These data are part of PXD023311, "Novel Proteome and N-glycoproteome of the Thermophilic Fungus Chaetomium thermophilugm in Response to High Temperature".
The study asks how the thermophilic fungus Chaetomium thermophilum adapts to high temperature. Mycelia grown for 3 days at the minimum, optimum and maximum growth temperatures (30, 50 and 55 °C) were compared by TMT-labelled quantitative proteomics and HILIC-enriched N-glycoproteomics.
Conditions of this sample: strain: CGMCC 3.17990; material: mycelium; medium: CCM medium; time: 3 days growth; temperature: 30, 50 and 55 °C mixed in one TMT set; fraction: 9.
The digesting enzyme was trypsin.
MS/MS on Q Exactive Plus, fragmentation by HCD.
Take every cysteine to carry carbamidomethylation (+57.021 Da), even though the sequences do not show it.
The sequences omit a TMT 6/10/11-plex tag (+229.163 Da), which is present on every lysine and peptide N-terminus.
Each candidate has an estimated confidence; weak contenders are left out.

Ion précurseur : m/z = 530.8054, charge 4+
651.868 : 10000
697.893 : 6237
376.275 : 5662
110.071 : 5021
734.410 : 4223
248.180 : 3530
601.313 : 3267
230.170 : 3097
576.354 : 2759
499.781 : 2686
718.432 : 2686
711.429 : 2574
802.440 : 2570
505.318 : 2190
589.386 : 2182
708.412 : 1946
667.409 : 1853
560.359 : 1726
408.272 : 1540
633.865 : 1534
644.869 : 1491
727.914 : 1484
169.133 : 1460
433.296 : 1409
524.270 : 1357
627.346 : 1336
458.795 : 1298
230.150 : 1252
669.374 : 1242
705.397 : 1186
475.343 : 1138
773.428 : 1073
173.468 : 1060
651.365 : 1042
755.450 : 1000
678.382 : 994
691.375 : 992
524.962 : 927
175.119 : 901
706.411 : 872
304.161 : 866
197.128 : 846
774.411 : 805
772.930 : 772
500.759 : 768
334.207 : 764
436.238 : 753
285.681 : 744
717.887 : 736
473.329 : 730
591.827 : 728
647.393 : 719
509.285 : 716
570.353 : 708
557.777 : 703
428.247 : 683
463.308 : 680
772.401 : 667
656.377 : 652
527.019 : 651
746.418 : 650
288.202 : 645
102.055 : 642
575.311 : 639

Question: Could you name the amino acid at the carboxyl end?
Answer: K, that is, lysine.

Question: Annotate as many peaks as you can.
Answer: y_1 (376.275), y_2 (505.318), y_3 (576.354), y_4 (705.397), b_3 2+ (408.272), b_4 2+ (458.795), b_8 2+ (651.868), b_9 2+ (708.412), b_10 2+ (772.930), E immonium (102.055), cleaved tag (230.170), b_10 2+ M+1 (773.428)

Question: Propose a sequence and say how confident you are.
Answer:
1. KIDTPSSDLEAEK, probability 99%

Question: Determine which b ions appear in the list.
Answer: b3, b4, b8, b9 and b10.

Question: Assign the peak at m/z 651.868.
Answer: m/z 651.868, ion b_8 2+, the first 8 residues (KIDTPSSD), charge 2+.